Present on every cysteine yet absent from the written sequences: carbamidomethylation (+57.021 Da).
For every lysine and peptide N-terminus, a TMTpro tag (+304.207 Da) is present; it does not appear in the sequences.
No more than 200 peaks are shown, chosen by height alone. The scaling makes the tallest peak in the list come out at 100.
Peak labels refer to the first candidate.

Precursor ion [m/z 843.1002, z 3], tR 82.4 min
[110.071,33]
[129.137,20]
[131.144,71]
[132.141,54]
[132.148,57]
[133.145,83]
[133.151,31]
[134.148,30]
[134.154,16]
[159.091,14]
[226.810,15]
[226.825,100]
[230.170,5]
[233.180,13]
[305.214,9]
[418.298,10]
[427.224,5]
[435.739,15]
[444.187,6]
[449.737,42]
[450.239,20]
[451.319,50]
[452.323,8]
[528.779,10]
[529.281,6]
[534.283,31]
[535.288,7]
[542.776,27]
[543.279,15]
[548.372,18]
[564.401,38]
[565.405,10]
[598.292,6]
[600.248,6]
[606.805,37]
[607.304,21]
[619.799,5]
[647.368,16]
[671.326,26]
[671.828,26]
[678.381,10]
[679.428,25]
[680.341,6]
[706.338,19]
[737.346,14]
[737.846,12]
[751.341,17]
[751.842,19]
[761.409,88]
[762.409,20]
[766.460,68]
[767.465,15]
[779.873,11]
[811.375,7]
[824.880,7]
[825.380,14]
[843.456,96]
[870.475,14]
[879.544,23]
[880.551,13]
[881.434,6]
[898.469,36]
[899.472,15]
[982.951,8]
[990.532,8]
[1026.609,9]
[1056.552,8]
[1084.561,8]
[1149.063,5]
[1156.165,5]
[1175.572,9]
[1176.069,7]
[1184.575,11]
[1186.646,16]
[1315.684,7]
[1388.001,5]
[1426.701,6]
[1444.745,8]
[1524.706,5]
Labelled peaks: y1 +K = 451.32 | y2 +L = 564.40 | y3 +D = 679.43 | y4 +S = 766.46 | y5 +I = 879.54 | y6 +F = 1026.61 | y7 +C = 1186.65 | y8 +E = 1315.68 | b2 +ND = 534.28 | b3 +I = 647.37 | b4 +N = 761.41 | b5 +H = 898.47 | b5^2 = 449.74 | b6^2 +W = 542.78 | b7^2 +Q = 606.81 | b8^2 +E = 671.33 | b9^2 +C = 751.34 | b10^2 +F = 824.88 | b7-NH3^2 = 598.29 | a5 = 870.48 | internal WQE = 444.19 | immonium H = 110.07 | immonium W = 159.09 | cleaved tag = 305.21 | reporter = 129.14 | reporter = 131.14 | reporter = 132.14 | reporter = 132.15 | reporter = 133.15 | reporter = 133.15 | reporter = 134.15 | reporter = 134.15 | b5^2 isotope = 450.24 | y1 isotope = 452.32 | b2 isotope = 535.29 | b6^2 isotope = 543.28 | y2 isotope = 565.41 | b7^2 isotope = 607.30 | b8^2 isotope = 671.83 | b9^2 isotope = 751.84 | b4 isotope = 762.41 | y4 isotope = 767.47 | b10^2 isotope = 825.38 | y5 isotope = 880.55 | b5 isotope = 899.47
Sequences that fit:
1) NDINHWQECFISDLK (prob. 99%)
Modifications: only the fixed ones; Molecular formula: C100[13C]14H173N25[15N]4O33S; Error: -1.4 ppm; Intensity explained: 72%; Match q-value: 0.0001; Precursor neutral mass: 2526.279 Da; Residues whose order the peaks leave open: N1-D2

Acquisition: The digestion used trypsin. The measurements were made on Orbitrap Fusion Lumos.